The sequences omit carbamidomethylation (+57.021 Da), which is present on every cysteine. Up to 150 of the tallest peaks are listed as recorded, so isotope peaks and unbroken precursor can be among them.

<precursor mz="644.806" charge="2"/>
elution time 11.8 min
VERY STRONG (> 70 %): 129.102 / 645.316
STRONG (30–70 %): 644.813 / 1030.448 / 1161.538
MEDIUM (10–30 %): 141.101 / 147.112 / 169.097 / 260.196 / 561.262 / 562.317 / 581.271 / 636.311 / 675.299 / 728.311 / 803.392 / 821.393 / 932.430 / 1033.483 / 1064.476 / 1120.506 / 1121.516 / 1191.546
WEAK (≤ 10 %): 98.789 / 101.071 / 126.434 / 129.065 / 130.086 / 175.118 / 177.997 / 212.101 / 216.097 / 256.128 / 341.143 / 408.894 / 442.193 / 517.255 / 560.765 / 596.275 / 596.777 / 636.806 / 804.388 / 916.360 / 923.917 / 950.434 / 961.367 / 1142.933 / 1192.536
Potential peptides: {"PASTEKNEQER": 0.99}
Modified residues: none
Calculated monoisotopic mass: 1287.6055 Da
Bonds covered: 8 of 10
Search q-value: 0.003
Cleavage: one end was not made by the enzyme
Order taken from the database: E8-E10
Fragment ions: 101.071 (immonium Q); 141.101 (a2); 169.097 (b2); 175.118 (y1); 256.128 (b3); 517.255 (y8^2+); 560.765 (y9^2+); 561.262 (y4); 596.275 (y10^2+); 596.777 (y10^2+ M+1); 675.299 (y5); 803.392 (y6); 932.430 (y7); 1033.483 (y8); 1120.506 (y9); 1121.516 (y9 M+1); 1191.546 (y10)

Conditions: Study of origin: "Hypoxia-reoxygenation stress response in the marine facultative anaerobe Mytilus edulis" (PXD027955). The sample analysed here came from Mytilus edulis. The sample: material: digestive gland mitochondria; extract: phosphoprotein enrichment; treatment: normoxic control. enzyme=trypsin. The instrument in this experiment was Q Exactive.